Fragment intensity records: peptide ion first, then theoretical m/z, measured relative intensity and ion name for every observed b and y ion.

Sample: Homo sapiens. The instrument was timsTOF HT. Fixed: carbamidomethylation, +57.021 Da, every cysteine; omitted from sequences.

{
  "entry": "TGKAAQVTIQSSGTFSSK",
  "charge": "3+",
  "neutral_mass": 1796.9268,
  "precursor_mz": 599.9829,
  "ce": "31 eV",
  "mz_values": [429.246, 557.304, 800.378, 543.301, 757.420, 328.690, 468.245, 379.214, 713.346, 870.504, 626.314, 1041.521, 928.437, 656.373],
  "intensity_values": [100, 78, 69, 66, 50, 48, 41, 40, 34, 27, 26, 24, 24, 19],
  "ion": ["b5", "b6", "y8", "b11^2", "b8", "b7^2", "y4", "b8^2", "y7", "b9", "y6", "y10", "y9", "b7"]
}

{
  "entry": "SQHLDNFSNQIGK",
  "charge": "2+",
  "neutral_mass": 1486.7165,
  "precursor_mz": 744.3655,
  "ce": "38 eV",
  "mz_values": [793.420, 466.241, 353.157, 929.411, 695.311, 1272.633, 317.218, 1135.574, 1171.513, 1043.454, 1022.490, 842.379, 581.268, 907.463, 646.352],
  "intensity_values": [100, 97, 90, 75, 74, 70, 68, 68, 68, 65, 60, 47, 40, 39, 32],
  "ion": ["y7", "b4", "b3", "b8", "b6", "y11", "y3", "y10", "b10", "b9", "y9", "b7", "b5", "y8", "y6"]
}

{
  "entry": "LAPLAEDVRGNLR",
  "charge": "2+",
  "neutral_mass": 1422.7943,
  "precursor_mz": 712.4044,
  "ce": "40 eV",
  "mz_values": [714.437, 282.181, 1029.544, 459.267, 710.372, 615.369],
  "intensity_values": [100, 78, 76, 72, 70, 53],
  "ion": ["y6", "b3", "y9", "y4", "b7", "y5"]
}

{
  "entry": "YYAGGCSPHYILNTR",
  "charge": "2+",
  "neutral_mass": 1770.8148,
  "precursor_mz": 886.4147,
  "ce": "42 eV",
  "mz_values": [672.245, 779.441, 759.277, 390.210, 1156.452, 327.134, 616.378, 503.294, 1013.553, 1317.637, 916.500, 1100.585, 1374.658, 512.214, 1445.695],
  "intensity_values": [100, 83, 77, 74, 71, 62, 62, 49, 45, 45, 39, 37, 37, 36, 36],
  "ion": ["b6", "y6", "b7", "y3", "b10", "b2", "y5", "y4", "y8", "y11", "y7", "y9", "y12", "b5", "y13"]
}

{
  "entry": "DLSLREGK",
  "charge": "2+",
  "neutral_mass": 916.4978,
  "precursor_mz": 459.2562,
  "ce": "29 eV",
  "mz_values": [689.394, 489.278, 714.378, 602.362, 229.118, 802.478, 585.336, 771.400],
  "intensity_values": [100, 64, 43, 39, 38, 24, 20, 18],
  "ion": ["y6", "y4", "b6", "y5", "b2", "y7", "b5", "b7"]
}

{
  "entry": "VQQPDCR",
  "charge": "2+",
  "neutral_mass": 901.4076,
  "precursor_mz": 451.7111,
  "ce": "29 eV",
  "mz_values": [547.229, 675.288, 803.346, 450.177, 356.193, 228.134, 335.150],
  "intensity_values": [100, 41, 24, 21, 20, 20, 16],
  "ion": ["y4", "y5", "y6", "y3", "b3", "b2", "y2"]
}

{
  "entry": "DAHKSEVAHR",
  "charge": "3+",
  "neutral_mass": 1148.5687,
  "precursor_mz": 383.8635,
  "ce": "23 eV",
  "mz_values": [383.215, 482.283, 312.178, 698.358, 668.300, 826.453, 482.260, 324.130, 539.257, 611.326, 413.730, 452.225, 270.132, 767.368, 334.654, 838.405, 517.778, 419.706, 349.683, 488.236, 306.167, 384.188],
  "intensity_values": [100, 76, 50, 39, 31, 26, 25, 25, 23, 23, 17, 16, 16, 14, 11, 11, 11, 10, 10, 8, 7, 7],
  "ion": ["y3", "y4", "y2", "y6", "b6", "y7", "y8^2", "b3", "b5", "y5", "y7^2", "b4", "b5^2", "b7", "b6^2", "b8", "y9^2", "b8^2", "y6^2", "b9^2", "y5^2", "b7^2"]
}

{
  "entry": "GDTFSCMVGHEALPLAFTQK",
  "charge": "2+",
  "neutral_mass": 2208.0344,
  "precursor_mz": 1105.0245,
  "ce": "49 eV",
  "mz_values": [804.461, 1092.424, 376.219, 275.171, 1405.588, 898.343, 523.287, 1117.625, 1541.814, 1254.684, 955.365, 1292.503, 594.325, 1221.466, 799.275, 917.545, 508.204, 668.234, 707.409, 1615.724, 1311.706, 1410.774, 988.583, 421.172, 1502.640],
  "intensity_values": [100, 35, 32, 28, 27, 25, 23, 21, 17, 16, 16, 15, 14, 14, 13, 12, 10, 10, 10, 10, 9, 9, 9, 8, 7],
  "ion": ["y7", "b10", "y3", "y2", "b13", "b8", "y4", "y10", "y14", "y11", "b9", "b12", "y5", "b11", "b7", "y8", "b5", "b6", "y6", "b15", "y12", "y13", "y9", "b4", "b14"]
}

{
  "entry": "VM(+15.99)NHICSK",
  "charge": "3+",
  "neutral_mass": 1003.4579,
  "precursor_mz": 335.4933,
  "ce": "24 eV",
  "mz_values": [644.318, 507.260, 234.145, 771.328, 394.175],
  "intensity_values": [100, 66, 52, 37, 35],
  "ion": ["y5", "y4", "y2", "b6", "y3"]
}

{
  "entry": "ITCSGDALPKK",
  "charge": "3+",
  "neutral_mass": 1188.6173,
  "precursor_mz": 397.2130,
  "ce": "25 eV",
  "mz_values": [372.261, 671.409, 815.462, 488.250, 728.430, 215.139, 634.250, 364.719, 485.345, 556.382, 975.493],
  "intensity_values": [100, 42, 42, 34, 32, 28, 22, 20, 18, 17, 17],
  "ion": ["y3", "y6", "y8", "y9^2", "y7", "b2", "b6", "y7^2", "y4", "y5", "y9"]
}

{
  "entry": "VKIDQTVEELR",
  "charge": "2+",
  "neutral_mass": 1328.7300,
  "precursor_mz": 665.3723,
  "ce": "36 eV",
  "mz_values": [746.404, 989.490, 874.463, 645.357, 546.288, 417.246, 1102.574, 288.203, 456.282, 228.171, 1230.669, 784.456, 1042.542, 341.255, 685.388],
  "intensity_values": [100, 95, 83, 80, 76, 45, 45, 41, 41, 41, 40, 38, 37, 30, 29],
  "ion": ["y6", "y8", "y7", "y5", "y4", "y3", "y9", "y2", "b4", "b2", "y10", "b7", "b9", "b3", "b6"]
}

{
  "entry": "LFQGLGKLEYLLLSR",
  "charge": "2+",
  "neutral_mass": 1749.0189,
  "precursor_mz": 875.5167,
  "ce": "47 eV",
  "mz_values": [601.403, 893.509, 744.440, 446.240, 488.319, 1304.794, 764.466, 1191.710],
  "intensity_values": [100, 100, 57, 46, 42, 39, 35, 33],
  "ion": ["y5", "y7", "b7", "b4", "y4", "y11", "y6", "y10"]
}

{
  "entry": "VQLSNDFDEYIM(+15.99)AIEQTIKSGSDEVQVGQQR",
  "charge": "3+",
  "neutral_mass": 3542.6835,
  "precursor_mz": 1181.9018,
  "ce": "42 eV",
  "mz_values": [1289.608, 1167.092, 1110.550, 1037.032, 1211.521, 1248.624, 1171.565, 944.972, 816.421, 1658.786, 428.250, 1202.576, 341.218, 1602.244, 709.355, 919.416, 542.293, 880.450],
  "intensity_values": [100, 89, 81, 65, 65, 62, 61, 60, 53, 53, 50, 50, 49, 49, 48, 43, 37, 33],
  "ion": ["y12", "y21^2", "y20^2", "y19^2", "b10", "y22^2", "b20^2", "y17^2", "y15^2", "y29^2", "b4", "y11", "b3", "y28^2", "y13^2", "b8", "b5", "y16^2"]
}